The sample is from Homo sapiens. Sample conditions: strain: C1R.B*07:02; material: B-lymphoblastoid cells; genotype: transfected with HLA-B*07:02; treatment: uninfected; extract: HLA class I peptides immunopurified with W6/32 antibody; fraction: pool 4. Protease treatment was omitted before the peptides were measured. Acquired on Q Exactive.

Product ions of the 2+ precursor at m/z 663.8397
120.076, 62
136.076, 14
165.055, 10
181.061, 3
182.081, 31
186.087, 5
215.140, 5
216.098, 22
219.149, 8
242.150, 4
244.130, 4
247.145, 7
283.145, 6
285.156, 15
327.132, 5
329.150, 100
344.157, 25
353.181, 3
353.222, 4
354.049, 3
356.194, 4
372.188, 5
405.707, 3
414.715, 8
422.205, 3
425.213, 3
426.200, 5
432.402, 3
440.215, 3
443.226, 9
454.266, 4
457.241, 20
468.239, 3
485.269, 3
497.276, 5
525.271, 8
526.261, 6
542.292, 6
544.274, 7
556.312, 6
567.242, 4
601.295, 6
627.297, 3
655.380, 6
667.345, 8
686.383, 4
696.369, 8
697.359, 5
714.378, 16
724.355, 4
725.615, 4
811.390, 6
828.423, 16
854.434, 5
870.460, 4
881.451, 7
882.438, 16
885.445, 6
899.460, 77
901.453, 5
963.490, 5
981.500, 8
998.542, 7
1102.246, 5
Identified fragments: 329.150 -> y2, 899.460 -> b9, 182.081 -> y1, 344.157 -> b3, 216.098 -> b2, 457.241 -> b4, 714.378 -> b7, 882.438 -> b9-NH3, 828.423 -> b8, 285.156 -> internal-GIN, 136.076 -> Y immonium, 981.500 -> b10-NH3, 219.149 -> internal-VF-CO, 696.369 -> b7-H2O, 544.274 -> b5, 247.145 -> internal-VF, 881.451 -> b9-H2O, 601.295 -> b6, 811.390 -> b8-NH3, 526.261 -> b5-H2O, 372.188 -> internal-SGIN, 186.087 -> internal-NA, 697.359 -> b7-NH3, 327.132 -> b3-NH3, 356.194 -> internal-GINA, 686.383 -> a7, 242.150 -> internal-QL, 440.215 -> b4-NH3
Proposed peptide: SQQLSGINAVFY (0.99)
Modifications: none | Formula: C60H91N15O19 | Error: +2.5 ppm | Matched intensity: 66% | Bonds covered: 10 of 11 | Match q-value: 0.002 | Observed mass: 1325.665 Da | Stretches of unproven order: S1-Q2